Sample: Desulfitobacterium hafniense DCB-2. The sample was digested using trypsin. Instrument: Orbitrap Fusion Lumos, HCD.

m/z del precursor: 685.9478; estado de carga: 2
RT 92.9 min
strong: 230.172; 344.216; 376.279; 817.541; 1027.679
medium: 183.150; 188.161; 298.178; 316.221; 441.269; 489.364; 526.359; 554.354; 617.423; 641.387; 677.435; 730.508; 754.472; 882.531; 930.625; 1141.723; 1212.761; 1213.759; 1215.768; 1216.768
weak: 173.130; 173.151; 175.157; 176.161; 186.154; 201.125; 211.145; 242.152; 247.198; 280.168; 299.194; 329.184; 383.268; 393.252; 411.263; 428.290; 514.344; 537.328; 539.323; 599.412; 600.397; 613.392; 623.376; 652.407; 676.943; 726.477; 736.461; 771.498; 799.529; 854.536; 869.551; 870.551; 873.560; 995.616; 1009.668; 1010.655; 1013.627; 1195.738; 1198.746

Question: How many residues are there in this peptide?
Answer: It contains 8 residues.

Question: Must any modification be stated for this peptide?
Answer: Yes; a TMT 6/10/11-plex tag on the N-terminus and a TMT 6/10/11-plex tag on K8.

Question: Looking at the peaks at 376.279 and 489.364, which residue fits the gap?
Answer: The spacing of 113.085 matches leucine or isoleucine (L/I), whose residue mass is 113.084.

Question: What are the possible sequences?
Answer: [+229.1629]-NPLSLQLK[+229.1629] 0.99

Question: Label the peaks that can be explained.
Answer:
* 173.13 = internal LS-CO
* 183.15 = internal PL-CO
* 201.13 = internal LS
* 211.15 = internal PL
* 230.17 = whole tag
* 242.15 = internal LQ
* 280.17 = internal PLS-H2O
* 298.18 = internal PLS
* 316.22 = a1
* 329.18 = internal SLQ
* 344.22 = b1
* 376.28 = y1
* 411.26 = internal PLSL
* 441.27 = b2
* 489.36 = y2
* 514.34 = y7²⁺
* 526.36 = a3
* 537.33 = b3-NH3
* 539.32 = internal PLSLQ
* 554.35 = b3
* 599.41 = y3-H2O
* 600.40 = y3-NH3
* 613.39 = a4
* 617.42 = y3
* 623.38 = b4-H2O
* 641.39 = b4
* 652.41 = internal PLSLQL
* 676.94 = prec-H2O²⁺
* 677.44 = prec-NH3²⁺
* 726.48 = a5
* 730.51 = y4
* 736.46 = b5-H2O
* 754.47 = b5
* 799.53 = y5-H2O
* 817.54 = y5
* 854.54 = a6
* 882.53 = b6
* 930.63 = y6
* 995.62 = b7
* 1009.67 = y7-H2O
* 1010.66 = y7-NH3
* 1027.68 = y7

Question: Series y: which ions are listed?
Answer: y1, y2, y3, y4, y5, y6 and y7.

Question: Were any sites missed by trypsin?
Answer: None present.

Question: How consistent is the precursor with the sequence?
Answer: Compared with the calculated m/z (685.9422), the error amounts to +8.1 ppm.

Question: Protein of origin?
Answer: Binding-protein-dependent transport systems inner membrane component (Dhaf_3019, B8FZY1), residues 5 to 12.